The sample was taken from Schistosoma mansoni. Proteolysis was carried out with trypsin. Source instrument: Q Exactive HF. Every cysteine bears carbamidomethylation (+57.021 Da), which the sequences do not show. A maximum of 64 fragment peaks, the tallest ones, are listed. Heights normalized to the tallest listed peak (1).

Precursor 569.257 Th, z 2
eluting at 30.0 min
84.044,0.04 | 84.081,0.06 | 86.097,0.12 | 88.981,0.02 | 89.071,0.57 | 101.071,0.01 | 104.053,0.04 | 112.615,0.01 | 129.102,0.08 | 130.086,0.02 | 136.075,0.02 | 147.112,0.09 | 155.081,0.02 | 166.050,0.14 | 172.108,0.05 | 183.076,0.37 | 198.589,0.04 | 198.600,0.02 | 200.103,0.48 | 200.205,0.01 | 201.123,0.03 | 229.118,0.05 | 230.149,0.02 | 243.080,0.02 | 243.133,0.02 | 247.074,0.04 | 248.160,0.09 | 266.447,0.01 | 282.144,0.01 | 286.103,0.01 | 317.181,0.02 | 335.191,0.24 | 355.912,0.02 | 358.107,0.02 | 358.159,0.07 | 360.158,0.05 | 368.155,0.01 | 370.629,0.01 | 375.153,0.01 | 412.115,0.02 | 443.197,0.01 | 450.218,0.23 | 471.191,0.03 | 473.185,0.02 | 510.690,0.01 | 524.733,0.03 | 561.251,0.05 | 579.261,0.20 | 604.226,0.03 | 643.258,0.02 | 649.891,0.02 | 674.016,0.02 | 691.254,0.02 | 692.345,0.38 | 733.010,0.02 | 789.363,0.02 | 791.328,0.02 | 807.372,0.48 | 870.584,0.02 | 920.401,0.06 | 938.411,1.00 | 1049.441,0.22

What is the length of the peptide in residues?
The peptide is 10 residues long.

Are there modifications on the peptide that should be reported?
No reportable modification.

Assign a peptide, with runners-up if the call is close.
AQMDLEDSTK (99%)

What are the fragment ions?
immonium E-H2O = 84.044 | immonium K-NH3 = 84.081 | immonium L/I = 86.097 | immonium Q = 101.071 | immonium M = 104.053 | y1-H2O = 129.102 | y1-NH3 = 130.086 | y1 = 147.112 | a2 = 172.108 | b2-NH3 = 183.076 | b2 = 200.103 | int. DL-CO = 201.123 | int. DL = 229.118 | y2-H2O = 230.149 | int. LE = 243.133 | int. MD = 247.074 | y2 = 248.160 | y3-H2O = 317.181 | y3 = 335.191 | int. DLE = 358.159 | int. MDL = 360.158 | y4 = 450.218 | int. DLED = 473.185 | y9-H2O++ = 524.733 | y5-H2O = 561.251 | y5 = 579.261 | y6 = 692.345 | y7-H2O = 789.363 | y7 = 807.372 | y8-H2O = 920.401 | y8 = 938.411 | y9-NH3 = 1049.441